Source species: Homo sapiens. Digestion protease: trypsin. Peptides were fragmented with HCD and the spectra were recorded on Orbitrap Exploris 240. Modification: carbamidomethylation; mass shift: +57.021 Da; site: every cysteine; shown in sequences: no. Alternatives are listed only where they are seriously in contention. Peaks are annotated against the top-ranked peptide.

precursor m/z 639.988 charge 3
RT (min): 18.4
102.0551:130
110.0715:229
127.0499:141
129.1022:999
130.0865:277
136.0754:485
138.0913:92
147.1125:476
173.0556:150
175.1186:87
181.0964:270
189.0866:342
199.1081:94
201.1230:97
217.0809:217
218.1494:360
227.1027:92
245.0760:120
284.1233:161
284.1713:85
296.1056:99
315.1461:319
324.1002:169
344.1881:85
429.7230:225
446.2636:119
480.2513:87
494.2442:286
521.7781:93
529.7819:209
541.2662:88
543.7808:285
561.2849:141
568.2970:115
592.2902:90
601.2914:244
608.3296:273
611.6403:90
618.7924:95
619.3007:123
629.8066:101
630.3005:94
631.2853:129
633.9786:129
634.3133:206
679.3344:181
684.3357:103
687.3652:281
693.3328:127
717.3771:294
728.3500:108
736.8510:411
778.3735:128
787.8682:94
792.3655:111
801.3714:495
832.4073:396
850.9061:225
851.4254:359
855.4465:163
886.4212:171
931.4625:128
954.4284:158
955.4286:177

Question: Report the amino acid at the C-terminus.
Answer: Lysine [K].

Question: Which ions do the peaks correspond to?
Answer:
102.0551,imm E
129.1022,y1-H2O
130.0865,y1-NH3
147.1125,y1
173.0556,GD internal
189.0866,a2
201.1230,y2-NH3
217.0809,b2
218.1494,y2
245.0760,DE internal
429.7230,b8++
446.2636,y4
494.2442,b9++
541.2662,b5-NH3
543.7808,b10++
561.2849,y5
592.2902,b11-H2O++
601.2914,b11++
629.8066,b12++
633.9786,precursor-H2O+++
634.3133,precursor-NH3+++
679.3344,b13++
717.3771,y7
736.8510,b14++
792.3655,b15-H2O++
801.3714,b15++
832.4073,y8
850.9061,b16++
886.4212,b17++
931.4625,y9

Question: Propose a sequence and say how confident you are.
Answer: SEGKRKGDEVDGVDEVAK
Match confidence: 99%
Lower-ranked matches: none

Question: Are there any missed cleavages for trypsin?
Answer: Missed cleavage count: 3; located after K4, R5 and K6.

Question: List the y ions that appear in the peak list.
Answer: y1, y2, y4, y5, y7, y8 and y9.